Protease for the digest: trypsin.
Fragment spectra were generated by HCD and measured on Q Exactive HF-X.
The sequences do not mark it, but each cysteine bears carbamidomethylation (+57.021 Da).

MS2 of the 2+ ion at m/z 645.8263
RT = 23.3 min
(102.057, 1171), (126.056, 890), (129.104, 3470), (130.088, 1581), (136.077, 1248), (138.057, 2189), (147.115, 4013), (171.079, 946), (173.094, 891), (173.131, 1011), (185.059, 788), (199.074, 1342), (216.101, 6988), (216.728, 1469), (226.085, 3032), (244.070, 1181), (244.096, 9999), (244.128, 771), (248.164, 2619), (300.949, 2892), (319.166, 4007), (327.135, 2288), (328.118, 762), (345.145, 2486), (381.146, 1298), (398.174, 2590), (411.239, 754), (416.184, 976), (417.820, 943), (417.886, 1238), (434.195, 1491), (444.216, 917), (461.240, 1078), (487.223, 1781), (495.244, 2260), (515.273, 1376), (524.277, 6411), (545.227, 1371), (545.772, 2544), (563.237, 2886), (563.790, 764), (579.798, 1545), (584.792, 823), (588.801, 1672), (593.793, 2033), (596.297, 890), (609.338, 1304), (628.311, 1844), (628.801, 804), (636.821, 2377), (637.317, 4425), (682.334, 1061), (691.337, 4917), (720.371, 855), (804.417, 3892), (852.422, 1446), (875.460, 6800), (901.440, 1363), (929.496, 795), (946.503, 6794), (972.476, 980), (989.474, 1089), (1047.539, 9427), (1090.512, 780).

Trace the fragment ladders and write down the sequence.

A neutral mass of 1289.638 Da follows from the precursor at m/z 645.8263 with charge 2+.

y ladder, read from the C-terminal end, beginning with water plus a proton (19.018):
y1 147.115: +128.097 = K
y3 319.166: +172.051 = tentatively D + G, order unknown
y4 434.195: +115.029 = D
y5 563.237: +129.042 = E
y6 691.337: +128.100 = K
y7 804.417: +113.080 = L/I
y8 875.460: +71.043 = A
y9 946.503: +71.043 = A
y10 1047.539: +101.036 = T
Last y ion to whole peptide (MH+): 243.11 = tentatively D + K, or G + W, order unknown

b ions read from the N-terminal end; the starting point is a proton (1.007):
b2 244.096: +243.089 = tentatively D + Q, or E + N, or G + W, order unknown
b3 345.145: +101.049 = T
b4 416.184: +71.039 = A
b5 487.223: +71.039 = A
b 972.476: +485.253 = an unassigned stretch
Interval from the last b ion to the full peptide (MH+ less H2O): 300.16 = an unassigned stretch

Putting the steps together: [243.089]TAALKED[172.051]K. This is not a full sequence. Mass does not tell L from I, so L stands for either.

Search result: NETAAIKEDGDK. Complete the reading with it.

243.089 = NE (calculated 243.086)
172.051 = GD (calculated 172.048)
The peptide's calculated mass is 1289.610 Da.

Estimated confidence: probable, 90%
Fragment ions:
102.057 immonium E
129.104 y1-H2O
130.088 y1-NH3
147.115 y1
173.094 int(TA)
216.101 a2
226.085 b2-H2O
244.096 b2
319.166 y3
327.135 b3-H2O
328.118 b3-NH3
345.145 b3
398.174 b4-H2O
416.184 b4
434.195 y4
487.223 b5
515.273 y10-H2O^2
524.277 y10^2
545.227 y5-H2O
563.237 y5
579.798 y11-H2O^2
588.801 y11^2
636.821 prec-H2O^2
691.337 y6
804.417 y7
875.460 y8
946.503 y9
972.476 b9
1047.539 y10